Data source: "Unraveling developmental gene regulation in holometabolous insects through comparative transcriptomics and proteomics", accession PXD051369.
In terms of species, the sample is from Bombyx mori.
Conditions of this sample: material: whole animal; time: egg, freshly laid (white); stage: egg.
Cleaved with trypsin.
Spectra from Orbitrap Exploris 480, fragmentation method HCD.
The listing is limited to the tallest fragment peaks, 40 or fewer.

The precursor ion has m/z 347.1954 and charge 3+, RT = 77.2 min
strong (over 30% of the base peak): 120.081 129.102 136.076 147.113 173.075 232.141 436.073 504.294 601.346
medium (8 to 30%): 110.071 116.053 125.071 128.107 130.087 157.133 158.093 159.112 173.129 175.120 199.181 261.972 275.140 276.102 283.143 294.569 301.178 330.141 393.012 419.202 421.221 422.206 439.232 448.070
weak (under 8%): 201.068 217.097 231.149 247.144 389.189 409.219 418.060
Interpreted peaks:
* 175.120 = y1
* 504.294 = y4
* 601.346 = y5
* 301.178 = y5++
* 439.232 = b3
* 158.093 = y1-NH3
* 275.140 = b2-NH3
* 421.221 = b3-H2O
* 422.206 = b3-NH3
* 120.081 = imm(F)
* 136.076 = imm(Y)
Best candidate: KYFPLS[Dehydrated]FR, probability 30%